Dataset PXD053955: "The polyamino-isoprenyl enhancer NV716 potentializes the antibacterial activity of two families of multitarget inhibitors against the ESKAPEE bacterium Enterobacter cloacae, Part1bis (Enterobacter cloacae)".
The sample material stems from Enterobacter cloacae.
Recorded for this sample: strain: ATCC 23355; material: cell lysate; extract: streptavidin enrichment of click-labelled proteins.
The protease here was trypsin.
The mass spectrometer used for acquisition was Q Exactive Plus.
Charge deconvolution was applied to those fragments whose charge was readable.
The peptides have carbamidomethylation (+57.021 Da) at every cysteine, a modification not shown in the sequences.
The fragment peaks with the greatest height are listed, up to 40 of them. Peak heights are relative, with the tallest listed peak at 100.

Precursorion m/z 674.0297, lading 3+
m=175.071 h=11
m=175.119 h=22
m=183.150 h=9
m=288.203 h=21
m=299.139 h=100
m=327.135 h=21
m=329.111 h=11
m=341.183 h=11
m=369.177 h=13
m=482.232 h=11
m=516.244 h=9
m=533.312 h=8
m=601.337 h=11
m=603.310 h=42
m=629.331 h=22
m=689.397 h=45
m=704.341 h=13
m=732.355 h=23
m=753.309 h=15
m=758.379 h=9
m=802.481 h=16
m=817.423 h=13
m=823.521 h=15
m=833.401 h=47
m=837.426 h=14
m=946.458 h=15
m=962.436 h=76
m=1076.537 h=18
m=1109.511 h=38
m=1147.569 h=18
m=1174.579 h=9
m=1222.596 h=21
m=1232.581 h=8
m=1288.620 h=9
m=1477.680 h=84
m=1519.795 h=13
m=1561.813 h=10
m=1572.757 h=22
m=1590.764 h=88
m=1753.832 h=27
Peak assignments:
y1 175.12
y2 288.20
b9^2+ 482.23
y7 689.40
b7 753.31
y8 802.48
b10 1076.54
b11 1147.57
Likeliest peptide: AGQHCAQPLLAALGVSGTLR - 45% / AGQHCAQPLLAAIGVSGTLR - 45%
The sequence fits with Ile and with Leu.